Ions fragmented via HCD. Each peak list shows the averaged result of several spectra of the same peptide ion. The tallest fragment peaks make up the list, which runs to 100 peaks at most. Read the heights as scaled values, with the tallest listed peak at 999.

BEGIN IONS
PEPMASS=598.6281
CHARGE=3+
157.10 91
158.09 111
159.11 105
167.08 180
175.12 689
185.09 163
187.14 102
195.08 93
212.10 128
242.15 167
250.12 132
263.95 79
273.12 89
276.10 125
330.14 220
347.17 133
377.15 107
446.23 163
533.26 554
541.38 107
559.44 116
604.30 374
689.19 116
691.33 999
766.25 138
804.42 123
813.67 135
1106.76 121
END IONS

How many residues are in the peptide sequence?
Residues: 17.

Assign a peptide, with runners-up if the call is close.
IQM[Oxidation]TQSPSTLSASVGDR
Probability: 0.90
Other candidates: IQMTQSP[Oxidation]STLSASVGDR (prob. 0.10)

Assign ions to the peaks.
175.12 [y1], 347.17 [y3], 446.23 [y4], 533.26 [y5], 604.30 [y6], 691.33 [y7], 804.42 [y8], 242.15 [b2], 158.09 [y1-17], 273.12 [y2-17], 330.14 [y3-17], 157.10 [int. VG], 167.08 [int. SP-18], 185.09 [int. SP], 276.10 [int. QM[Oxidation]], 377.15 [int. QM[Oxidation]T]